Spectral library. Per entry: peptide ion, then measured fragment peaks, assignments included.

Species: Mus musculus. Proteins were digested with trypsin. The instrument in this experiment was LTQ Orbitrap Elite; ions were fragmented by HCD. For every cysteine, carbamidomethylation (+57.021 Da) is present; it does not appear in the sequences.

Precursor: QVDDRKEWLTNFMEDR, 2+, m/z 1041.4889
129.102	5	?
132.059	2	?
143.485	2	?
147.112	3	?
149.298	2	?
159.092	2	immonium W
159.850	2	?
175.118	39	y1
178.283	24	?
182.328	3	?
183.149	2	?
189.200	2	?
200.138	5	a2
211.143	3	?
227.317	2	?
231.096	2	?
260.198	3	?
286.098	3	?
290.144	14	y2
302.753	3	?
409.217	3	?
597.261	3	b5-17
614.289	3	b5
617.297	4	?
702.356	8	?
705.274	3	?
812.893	25	y12^2
861.909	3	y13-17^2
862.393	5	?
870.406	34	y13^2
912.374	3	y7
927.911	3	y14^2
937.129	5	?
937.468	4	?
944.422	5	?
955.488	3	?
984.967	8	?
985.466	13	?
1002.463	4	?
1003.449	4	?
1011.478	4	?
1013.474	5	?
1014.455	3	?
1019.476	5	?
1023.477	6	?
1023.960	11	?
1024.468	24	?
1027.604	6	?
1032.476	47	precursor-18^2
1032.974	100	precursor-17^2
1211.552	8	y9
1340.586	5	y10
1341.565	3	?
1369.665	4	?
1398.653	3	?
1468.672	6	y11
1890.824	4	b15-17
1908.845	4	?
Confidence: 0.99

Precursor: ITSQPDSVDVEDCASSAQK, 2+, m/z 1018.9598
129.102	5	y1-18
142.123	5	?
147.113	4	y1
175.119	4	?
178.283	20	?
181.061	4	?
187.144	31	a2
197.128	10	b2-18
198.088	5	int. SQ-18
213.087	10	int. PD
215.139	60	b2
216.098	23	int. SQ
257.162	4	y2-18
258.146	7	y2-17
266.151	5	?
275.172	7	y2
282.109	5	int. PDS-18
283.105	9	?
283.177	6	?
284.161	17	b3-18
299.136	7	int. TSQ-18
300.120	13	int. PDS
301.118	4	?
301.188	16	?
317.147	14	int. TSQ
319.199	22	?
346.210	10	y3
371.194	5	?
381.177	10	?
384.223	4	?
393.141	4	?
399.189	6	int. PDSV
411.153	5	?
412.221	13	b4-18
430.232	10	b4
433.242	15	y4
450.199	4	?
496.206	8	?
514.216	23	int. PDSVD
520.275	19	y5
521.265	5	?
591.311	11	y6
595.280	4	?
613.286	6	int. PDSVDV
751.343	26	y7
795.347	5	y15-18^2
804.349	34	y15^2
810.397	4	b8-18
857.358	6	?
859.372	10	y16-18^2
866.371	27	y8
872.462	5	?
977.401	5	y9-18
995.413	38	y9
1001.492	8	?
1009.990	14	?
1094.484	25	y10
1209.509	61	y11
1308.578	17	y12
1395.609	22	y13
1461.603	4	?
1510.637	8	y14
1589.685	10	y15-18
1607.690	100	y15
Confidence: 0.99

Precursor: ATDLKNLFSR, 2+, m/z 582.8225
120.081	18	immonium F
129.102	100	?
133.043	6	?
136.076	17	?
145.097	17	a2
147.113	8	?
155.082	13	b2-18
157.097	10	?
173.092	14	b2
173.129	16	?
175.119	35	y1
178.276	8	?
178.297	9	?
187.144	6	?
197.165	6	?
201.123	12	?
226.119	15	?
228.134	6	int. NL
242.186	13	int. LK
262.152	9	y2
270.109	42	b3-18
288.119	58	b3
297.157	8	?
306.160	12	?
325.188	10	?
373.212	16	a4
382.725	15	y6^2
396.225	10	?
401.204	8	b4
409.220	19	y3
439.268	37	y7^2
444.258	11	?
482.273	13	?
488.270	6	y8-17^2
490.246	9	?
496.781	29	y8^2
522.304	25	y4
547.307	31	y9^2
552.298	8	?
557.341	19	?
565.302	10	?
573.818	36	precursor-18^2
574.311	33	precursor-17^2
574.802	16	?
606.325	12	?
619.321	7	y5-17
636.348	99	y5
656.411	22	?
681.341	12	?
686.341	13	?
726.367	6	?
734.868	39	?
747.414	6	y6-17
764.443	76	y6
767.846	10	?
769.494	27	?
796.371	17	?
868.563	16	?
877.527	20	y7
907.397	7	?
924.427	29	?
992.553	35	y8
996.616	7	?
1037.517	26	?
Confidence: 0.99

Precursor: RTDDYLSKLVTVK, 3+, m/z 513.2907
120.080	55	?
129.102	100	y1-18
130.086	32	y1-17
136.075	43	immonium Y
143.117	12	?
147.112	49	y1
157.133	16	?
175.119	19	?
178.291	16	?
183.149	11	?
185.128	11	?
185.164	11	?
201.123	11	int. LS
216.134	14	int. SK
246.181	9	y2
303.207	26	?
347.229	15	y3
373.183	9	b3
387.757	15	y7^2
414.714	8	?
429.162	10	?
446.296	13	y4
469.577	8	?
469.912	12	?
475.255	29	?
488.209	78	b4
507.286	18	precursor-18^3
507.622	20	precursor-18^3+i
525.831	21	y9^2
537.782	9	b9-18^2
546.787	12	b9^2
559.381	32	y5
560.202	12	?
596.320	10	b10^2
597.319	11	?
604.364	10	?
637.840	9	b11-18^2
638.333	10	b11-17^2
646.844	10	b11^2
651.272	79	b5
655.332	11	?
655.865	8	?
663.851	13	?
664.355	14	?
666.806	12	?
676.293	10	?
682.381	8	y12-18^2
687.477	13	y6
703.861	28	?
705.391	9	?
712.380	15	?
713.395	10	?
736.363	10	a6
751.435	10	?
761.346	17	?
764.360	38	b6
774.506	43	y7
810.877	10	?
811.382	11	?
824.420	11	?
851.389	23	b7
865.473	10	?
868.415	9	?
878.443	10	?
Confidence: 0.99

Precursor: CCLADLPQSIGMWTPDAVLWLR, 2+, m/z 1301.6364
133.043	6	a1
175.118	14	y1
178.064	12	?
178.290	20	?
226.118	12	int. PQ
230.059	10	?
272.176	9	?
274.122	10	int. CL
288.203	13	y2
300.158	7	int. LAD
313.151	7	int. PQS
321.069	46	b2
341.146	8	?
343.144	21	?
345.159	8	int. CLA
389.135	6	?
406.161	7	a3
408.225	10	?
426.236	7	int. LPQS
434.153	53	b3
447.257	7	?
460.186	20	int. CLAD
474.283	18	y3
502.217	7	?
505.191	28	b4
511.196	6	?
525.267	8	?
529.209	7	?
573.261	13	?
574.212	9	?
587.368	22	y4
590.299	7	?
602.207	17	b5-18
603.200	7	?
620.218	60	b5
642.293	6	?
643.378	6	?
688.281	13	?
705.307	21	a6
715.292	8	b6-18
733.302	30	b6
757.473	44	y6
827.464	18	?
935.490	13	y16^2
941.547	7	?
969.554	61	y8
1045.448	6	b9
1070.603	40	y9
1077.608	8	?
1078.606	12	?
1151.643	18	?
1152.141	66	?
1256.683	34	y10
1292.733	12	?
1293.195	7	?
1387.728	13	y11
1444.746	96	y12
1536.857	7	?
1557.828	15	y13
1644.861	24	y14
1772.926	6	y15
1852.972	6	?
1869.974	100	y16
1983.062	7	y17
Confidence: 0.99

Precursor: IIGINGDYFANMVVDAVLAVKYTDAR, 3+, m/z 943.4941
120.080	28	immonium F
129.102	26	?
136.076	23	immonium Y
143.118	26	?
159.091	22	?
173.128	21	?
178.281	100	?
199.180	81	a2
201.123	17	?
217.081	15	int. TD
227.175	43	b2
228.133	15	int. IN
229.119	13	?
233.166	13	?
246.156	81	y2
256.128	14	?
284.197	85	b3
285.158	18	?
311.137	17	int. YF
369.287	23	?
599.264	13	?
625.292	38	y5
710.905	14	y13^2
753.393	34	y6
754.374	15	?
755.394	15	?
760.426	24	y14^2
790.394	14	?
800.466	14	?
800.975	19	?
829.441	27	?
852.455	25	y7
878.977	16	?
882.961	18	y16^2
918.479	43	y17^2
920.476	13	?
922.032	16	?
923.491	51	y8
979.025	14	?
992.022	49	y18^2
1003.481	15	?
1014.528	15	?
1029.571	35	?
1036.566	43	y9
1039.042	23	?
1073.549	22	y19^2
1074.577	16	?
1122.115	17	?
1122.586	16	?
1131.569	17	?
1135.637	18	y10
1138.568	14	?
1159.583	20	y21^2
1161.045	35	?
1178.596	23	b11
1206.663	30	y11
1208.076	15	y22-17^2
1208.615	21	?
1216.599	43	y22^2
1284.642	19	?
1302.124	26	?
1321.696	48	y12
1420.762	35	y13
1495.847	15	?
Confidence: 0.99